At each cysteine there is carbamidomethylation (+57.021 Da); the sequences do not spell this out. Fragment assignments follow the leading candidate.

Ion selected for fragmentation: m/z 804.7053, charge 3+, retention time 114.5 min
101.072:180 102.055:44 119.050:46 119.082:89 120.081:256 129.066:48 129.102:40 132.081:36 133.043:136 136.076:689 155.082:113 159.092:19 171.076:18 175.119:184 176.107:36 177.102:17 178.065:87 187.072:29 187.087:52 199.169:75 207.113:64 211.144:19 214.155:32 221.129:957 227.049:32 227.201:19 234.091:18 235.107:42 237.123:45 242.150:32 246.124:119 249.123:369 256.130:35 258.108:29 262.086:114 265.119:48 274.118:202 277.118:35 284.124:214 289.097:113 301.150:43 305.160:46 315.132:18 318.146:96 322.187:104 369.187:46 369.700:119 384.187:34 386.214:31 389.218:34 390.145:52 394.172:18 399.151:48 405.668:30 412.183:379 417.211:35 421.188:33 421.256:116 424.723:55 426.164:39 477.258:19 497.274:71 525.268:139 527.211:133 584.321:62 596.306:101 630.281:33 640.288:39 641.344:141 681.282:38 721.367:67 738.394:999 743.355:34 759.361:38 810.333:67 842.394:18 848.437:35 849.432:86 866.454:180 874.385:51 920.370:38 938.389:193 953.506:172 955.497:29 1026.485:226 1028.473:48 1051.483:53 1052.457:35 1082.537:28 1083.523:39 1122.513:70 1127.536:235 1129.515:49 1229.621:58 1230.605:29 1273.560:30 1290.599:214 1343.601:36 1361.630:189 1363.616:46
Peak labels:
175.119 → y1 +R
322.187 → y2 +F
421.256 → y3 +V
584.321 → y4 +Y
641.344 → y5 +G
738.394 → y6 +P
369.700 → y6^2
866.454 → y7 +Q
1026.485 → y8 +C
1127.536 → y9 +T
1290.599 → y10 +Y
1361.630 → y11 +A
249.123 → b2 +TF
412.183 → b3 +Y
527.211 → b4 +D
681.282 → b6 +PG
810.333 → b7 +E
938.389 → b8 +Q
1051.483 → b9 +I
1122.513 → b10 +A
305.160 → y2-NH3
721.367 → y6-NH3
849.432 → y7-NH3
1273.560 → y10-NH3
394.172 → b3-H2O
920.370 → b8-H2O
221.129 → a2
155.082 → internal PG
187.072 → internal GE
207.113 → internal AY-CO
214.155 → internal QI-CO
234.091 → internal TC-CO
235.107 → internal AY
237.123 → internal YT-CO
242.150 → internal QI
258.108 → internal EQ
262.086 → internal TC
265.119 → internal YT
284.124 → internal PGE
289.097 → internal CQ
315.132 → internal GEQ
318.146 → internal PGY
390.145 → internal TCQ
399.151 → internal DPGE
417.211 → internal PGYV
426.164 → internal FYD
525.268 → internal PGEQI
596.306 → internal PGEQIA
101.072 → immonium Q
102.055 → immonium E
120.081 → immonium F
133.043 → immonium C(cam)
136.076 → immonium Y
Assignment: TFYDPGEQIAYTCQPGYVFR (very high, 99%)
Modified residues: only the fixed ones
Chemical formula: C111H154N26O33S
Theoretical neutral mass: 2411.0892 Da
Error: +2.0 ppm
Explained intensity: 78%
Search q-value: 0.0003
Protein match: Beta-2-glycoprotein 1 (APOH, P33703)
Protein positions: 39-58
Order taken from the database: T1-F2, P5-G6

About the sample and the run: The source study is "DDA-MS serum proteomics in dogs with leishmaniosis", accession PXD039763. In terms of species, the sample is from Canis lupus familiaris. The sample: material: serum; extract: SCX elution 100 mM NH4HCO3. Enzyme: trypsin. MS/MS acquired on Q Exactive.